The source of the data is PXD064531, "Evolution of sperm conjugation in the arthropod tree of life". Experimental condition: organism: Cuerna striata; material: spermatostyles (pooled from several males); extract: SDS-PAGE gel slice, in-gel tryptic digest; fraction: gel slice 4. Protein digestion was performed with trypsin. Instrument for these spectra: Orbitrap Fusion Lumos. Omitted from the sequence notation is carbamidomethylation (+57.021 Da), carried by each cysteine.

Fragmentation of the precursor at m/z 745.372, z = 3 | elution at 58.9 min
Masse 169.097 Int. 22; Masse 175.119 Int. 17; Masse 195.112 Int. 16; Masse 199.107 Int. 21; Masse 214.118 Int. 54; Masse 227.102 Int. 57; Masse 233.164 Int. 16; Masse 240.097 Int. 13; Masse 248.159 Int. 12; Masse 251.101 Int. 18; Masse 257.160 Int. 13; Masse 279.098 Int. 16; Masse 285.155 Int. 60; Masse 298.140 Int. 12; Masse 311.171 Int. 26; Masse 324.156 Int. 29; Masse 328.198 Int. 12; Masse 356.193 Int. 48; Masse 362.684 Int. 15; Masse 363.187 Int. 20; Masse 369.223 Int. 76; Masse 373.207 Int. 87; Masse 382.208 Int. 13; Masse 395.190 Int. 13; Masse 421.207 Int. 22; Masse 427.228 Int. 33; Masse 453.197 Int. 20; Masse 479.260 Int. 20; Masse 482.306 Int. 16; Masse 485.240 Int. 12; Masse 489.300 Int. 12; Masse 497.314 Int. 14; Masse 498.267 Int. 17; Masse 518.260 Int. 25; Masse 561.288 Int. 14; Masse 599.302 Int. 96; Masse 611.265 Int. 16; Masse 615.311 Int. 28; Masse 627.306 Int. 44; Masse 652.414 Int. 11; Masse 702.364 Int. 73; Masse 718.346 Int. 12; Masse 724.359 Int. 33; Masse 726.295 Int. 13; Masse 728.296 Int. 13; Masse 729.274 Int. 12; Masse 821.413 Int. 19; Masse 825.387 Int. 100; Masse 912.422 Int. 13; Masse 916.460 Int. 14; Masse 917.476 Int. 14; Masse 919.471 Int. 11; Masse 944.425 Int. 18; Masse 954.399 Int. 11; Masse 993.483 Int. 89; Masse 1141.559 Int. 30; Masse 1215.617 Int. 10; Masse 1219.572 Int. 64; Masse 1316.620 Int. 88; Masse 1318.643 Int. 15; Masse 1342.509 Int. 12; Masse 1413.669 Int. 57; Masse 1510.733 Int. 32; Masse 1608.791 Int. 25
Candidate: AAAAAAAEPPPPPEPAPEPEPEK (almost certain, 99%)
Chemical formula: C100H152N24O34
Monoisotopic mass: 2233.0903 Da
Share of listed intensity explained: 65%
Cleavages seen: 14 of 22
Protein: Uncharacterized protein (g.15511, A0A1B6GPT9)
Position in protein: 10-32
Fragment ions: 373.207: y3; 599.302: y5; 825.387: y7; 993.483: y9; 1219.572: y11; 1316.620: y12; 1413.669: y13; 1510.733: y14; 214.118: b3; 285.155: b4; 356.193: b5; 427.228: b6; 498.267: b7; 627.306: b8; 724.359: b9; 821.413: b10; 257.160: a4; 328.198: a5; 169.097: int. PA; 195.112: int. PP; 199.107: int. EP-CO; 227.102: int. EP; 298.140: int. AEP; 324.156: int. EPP; 395.190: int. AEPP; 421.207: int. EPPP; 453.197: int. PEPE; 518.260: int. PPPPE; 615.311: int. PPPPPE